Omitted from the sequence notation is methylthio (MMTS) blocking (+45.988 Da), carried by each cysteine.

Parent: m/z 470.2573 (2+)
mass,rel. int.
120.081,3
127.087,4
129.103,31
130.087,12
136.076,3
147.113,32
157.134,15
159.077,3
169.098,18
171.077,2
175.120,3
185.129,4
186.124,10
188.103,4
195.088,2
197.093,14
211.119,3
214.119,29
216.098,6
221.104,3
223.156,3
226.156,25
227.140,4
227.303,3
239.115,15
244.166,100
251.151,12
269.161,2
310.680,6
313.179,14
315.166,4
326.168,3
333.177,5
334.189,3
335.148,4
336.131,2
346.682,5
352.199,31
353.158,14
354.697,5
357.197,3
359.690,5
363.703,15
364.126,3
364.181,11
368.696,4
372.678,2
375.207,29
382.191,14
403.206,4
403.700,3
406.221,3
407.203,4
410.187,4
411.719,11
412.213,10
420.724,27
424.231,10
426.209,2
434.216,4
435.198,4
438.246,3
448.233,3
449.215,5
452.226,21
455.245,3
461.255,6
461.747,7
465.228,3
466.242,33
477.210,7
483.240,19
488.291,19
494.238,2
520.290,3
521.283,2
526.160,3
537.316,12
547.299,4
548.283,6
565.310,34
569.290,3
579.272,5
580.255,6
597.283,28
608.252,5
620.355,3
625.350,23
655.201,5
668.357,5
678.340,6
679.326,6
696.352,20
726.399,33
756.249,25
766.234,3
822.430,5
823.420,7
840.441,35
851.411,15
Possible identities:
1. VNTHLMPK 99%
Mods: none
Monoisotopic mass: 938.5008 Da
Backbone bonds with an ion: 7 of 7
Ions assigned: 244.17 = y2 | 840.44 = y7 | 565.31 = b5 | 466.24 = int NTHL | 726.40 = y6 | 147.11 = y1 | 129.10 = y1-H2O | 352.20 = int THL | 375.21 = y3 | 214.12 = b2 | 420.72 = y7^2 | 226.16 = y2-H2O | 625.35 = y5 | 452.23 = b4 | 696.35 = b6 | 483.24 = int THLM | 488.29 = y4 | 363.70 = y6^2 | 239.12 = int TH | 197.09 = b2-NH3 | 382.19 = int HLM | 313.18 = y5^2 | 353.16 = int NTH | 537.32 = a5 | 251.15 = int HL | 130.09 = y1-NH3 | 411.72 = y7-H2O^2 | 424.23 = a4 | 186.12 = a2 | 412.21 = y7-NH3^2 | 823.42 = y7-NH3 | 461.75 = parent-NH3^2 | 548.28 = b5-NH3 | 679.33 = b6-NH3 | 461.26 = parent-H2O^2 | 678.34 = b6-H2O | 216.10 = int NT | 354.70 = y6-H2O^2 | 822.43 = y7-H2O | 668.36 = a6 | 435.20 = b4-NH3 | 315.17 = b3 | 227.14 = y2-NH3 | 188.10 = int NT-CO | 434.22 = b4-H2O | 547.30 = b5-H2O | 335.15 = int NTH-H2O | 211.12 = int TH-CO | 223.16 = int HL-CO | 221.10 = int TH-H2O | 334.19 = int THL-H2O | 357.20 = y3-H2O

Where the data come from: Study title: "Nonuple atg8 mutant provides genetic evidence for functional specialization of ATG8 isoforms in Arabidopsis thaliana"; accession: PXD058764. Organism of origin: Arabidopsis thaliana. The sample: strain: Col-0; material: seedlings, 7-day-old; extract: streptavidin pull-down of biotinylated proteins, on-bead trypsin digest. The peptides come from proteins digested with trypsin. Setup: Orbitrap Exploris 480, HCD.